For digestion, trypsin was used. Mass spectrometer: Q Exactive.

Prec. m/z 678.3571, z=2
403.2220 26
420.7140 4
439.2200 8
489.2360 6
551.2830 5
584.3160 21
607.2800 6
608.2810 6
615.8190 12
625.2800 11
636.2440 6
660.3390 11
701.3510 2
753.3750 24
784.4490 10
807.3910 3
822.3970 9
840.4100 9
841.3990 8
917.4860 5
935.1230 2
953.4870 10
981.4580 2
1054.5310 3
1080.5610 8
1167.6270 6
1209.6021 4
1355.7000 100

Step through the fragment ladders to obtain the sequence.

Given a precursor m/z of 678.3571 and a charge of 2+, the neutral mass equals 1354.700 Da.

We read the y series from the C-terminus, starting from water plus a proton (19.018):
y? 439.2200: +420.2022 = a gap of unknown composition
y? 625.2800: +186.0600 = a gap, perhaps W, or A + D, or E + G
y? 753.3750: +128.0950 = K
y? 840.4100: +87.0350 = S
y? 953.4870: +113.0770 = L/I
y? 1054.5310: +101.0440 = T
y? 1167.6270: +113.0960 = L/I
Last y ion to MH+: 188.08 = a gap, perhaps G + M, or S + T

In the b series, reading runs from the N-terminus and begins at a proton (1.007):
b? 403.2220: +402.2147 = a gap of unknown composition
b? 917.4860: +514.2640 = a gap of unknown composition
b? 1080.5610: +163.0750 = Y
b? 1209.6021: +129.0411 = E
MH+ less water exceeds the last b ion by 128.09, corresponding to K

Result: <gap 188.08>LTLSK<gap 186.0600>YEK, incomplete where a mass is shown. Any L could be I.

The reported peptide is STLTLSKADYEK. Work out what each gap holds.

- ST: calculated 188.080, observed 188.08
- AD: calculated 186.064, observed 186.0600
The peptide's calculated mass is 1354.698 Da.

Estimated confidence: 99%
Peak annotations: {"1355.70": "parent", "403.22": "b4", "753.38": "y6", "584.32": "y10 2+", "625.28": "y5", "784.45": "b8-H2O", "953.49": "y8", "840.41": "y7", "822.40": "y7-H2O", "1080.56": "b10", "439.22": "y3", "1167.63": "y10", "607.28": "y5-H2O", "917.49": "b9", "1209.60": "b11", "420.71": "y7 2+", "1054.53": "y9"}